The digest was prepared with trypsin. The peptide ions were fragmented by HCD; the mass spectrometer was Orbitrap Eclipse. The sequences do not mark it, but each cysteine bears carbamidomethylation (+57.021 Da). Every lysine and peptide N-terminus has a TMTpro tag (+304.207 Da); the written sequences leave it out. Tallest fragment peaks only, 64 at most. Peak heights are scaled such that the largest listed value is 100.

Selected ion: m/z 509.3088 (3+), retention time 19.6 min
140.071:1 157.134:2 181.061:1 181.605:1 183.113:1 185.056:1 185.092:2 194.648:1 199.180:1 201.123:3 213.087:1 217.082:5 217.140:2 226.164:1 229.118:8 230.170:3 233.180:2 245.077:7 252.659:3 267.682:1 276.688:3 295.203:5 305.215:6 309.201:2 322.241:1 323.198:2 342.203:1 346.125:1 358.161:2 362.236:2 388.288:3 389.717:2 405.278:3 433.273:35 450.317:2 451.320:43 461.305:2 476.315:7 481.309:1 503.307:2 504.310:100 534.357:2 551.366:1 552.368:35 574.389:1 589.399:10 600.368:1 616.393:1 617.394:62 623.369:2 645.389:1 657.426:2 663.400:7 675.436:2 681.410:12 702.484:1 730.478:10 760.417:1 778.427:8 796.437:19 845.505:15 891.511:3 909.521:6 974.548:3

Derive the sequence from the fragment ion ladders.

The precursor m/z of 509.3088 at charge 3+ translates to a neutral mass of 1524.905 Da.

y ladder, starting at 19.018 for water plus a proton, read from the C-terminus:
y1 451.320: +432.302 = K(+304.21)
y2 552.368: +101.048 = T
y3 681.410: +129.042 = E
y4 796.437: +115.027 = D
y5 909.521: +113.084 = L/I
From the end of the y ladder to the whole peptide (MH+): 616.39 = possibly R + R, after taking off the terminal +304.21

The b series goes from the N-terminus, and its starting value is a proton (1.007):
b1 433.273: +432.266 = Q with the terminal +304.21
b2 504.310: +71.037 = A
b3 617.394: +113.084 = L/I
b4 730.478: +113.084 = L/I
b5 845.505: +115.027 = D
b6 974.548: +129.043 = E
Difference between MH+ less water and the last b ion: 533.35 = perhaps K(+304.21) + T (order unknown)

Matched to QAILDETK, 1524.901 Da calc. The steps do not tell L from I, so the letters chosen there are not shown by the ladders.

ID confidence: 99%
What each peak is: {"int(LD-CO)": 201.12, "int(DE-CO)": 217.08, "y1(2+)": 226.16, "int(LD)": 229.12, "int(DE)": 245.08, "y2-H2O(2+)": 267.68, "y2(2+)": 276.69, "cleaved tag": 305.22, "int(ILD)": 342.20, "int(DET)": 346.13, "int(LDE)": 358.16, "y4-H2O(2+)": 389.72, "a1": 405.28, "b1": 433.27, "y1": 451.32, "a2": 476.32, "precursor-H2O(3+)": 503.31, "b2": 504.31, "y2-H2O": 534.36, "y2": 552.37, "a3": 589.40, "b3-NH3": 600.37, "b3": 617.39, "y3-H2O": 663.40, "y3": 681.41, "a4": 702.48, "b4": 730.48, "y4-H2O": 778.43, "y4": 796.44, "b5": 845.51, "y5-H2O": 891.51, "y5": 909.52, "b6": 974.55}